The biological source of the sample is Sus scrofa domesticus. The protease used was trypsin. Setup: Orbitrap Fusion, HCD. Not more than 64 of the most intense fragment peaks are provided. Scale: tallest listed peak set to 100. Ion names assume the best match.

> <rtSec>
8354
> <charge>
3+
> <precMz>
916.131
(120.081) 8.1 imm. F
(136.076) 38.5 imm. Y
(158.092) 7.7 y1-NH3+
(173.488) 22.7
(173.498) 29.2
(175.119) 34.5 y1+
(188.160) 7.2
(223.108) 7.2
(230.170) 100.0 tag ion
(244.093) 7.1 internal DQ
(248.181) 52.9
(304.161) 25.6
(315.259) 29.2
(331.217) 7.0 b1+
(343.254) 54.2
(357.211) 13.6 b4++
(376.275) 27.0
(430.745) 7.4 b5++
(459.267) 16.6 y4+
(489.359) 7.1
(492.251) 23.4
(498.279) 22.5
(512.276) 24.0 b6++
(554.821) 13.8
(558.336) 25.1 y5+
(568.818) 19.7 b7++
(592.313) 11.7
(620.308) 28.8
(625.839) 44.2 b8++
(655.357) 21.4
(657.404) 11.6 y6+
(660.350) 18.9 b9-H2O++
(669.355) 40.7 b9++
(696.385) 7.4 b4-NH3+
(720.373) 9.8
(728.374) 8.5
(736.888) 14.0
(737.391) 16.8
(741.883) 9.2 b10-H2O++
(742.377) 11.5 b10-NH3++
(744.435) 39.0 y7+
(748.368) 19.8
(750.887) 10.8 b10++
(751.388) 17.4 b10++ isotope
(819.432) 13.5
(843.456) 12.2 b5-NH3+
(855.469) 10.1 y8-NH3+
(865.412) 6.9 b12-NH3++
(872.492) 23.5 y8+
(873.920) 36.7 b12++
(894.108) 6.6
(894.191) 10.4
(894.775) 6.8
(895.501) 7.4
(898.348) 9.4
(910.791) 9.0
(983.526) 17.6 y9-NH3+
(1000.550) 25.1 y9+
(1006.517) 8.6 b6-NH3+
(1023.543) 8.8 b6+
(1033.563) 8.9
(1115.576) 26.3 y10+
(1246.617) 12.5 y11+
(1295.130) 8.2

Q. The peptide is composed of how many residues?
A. Residues: 21.

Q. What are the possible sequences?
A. {"(tmt)-TRPEFYLNSYMDQQSVVNAVR": "almost certain, 99%"}

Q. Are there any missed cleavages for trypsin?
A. No, none.

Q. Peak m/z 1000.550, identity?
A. Peak m/z 1000.550 -> y9+: the last 9 residues (QQSVVNAVR), charge 1+.

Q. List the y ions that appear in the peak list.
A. y1, y4, y5, y6, y7, y8, y9, y10 and y11.

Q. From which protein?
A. Collagen alpha-3(VI) chain (COL6A3, A0A8D0XST9), residues 1075 to 1095 (other genes whose proteins hold it: 97).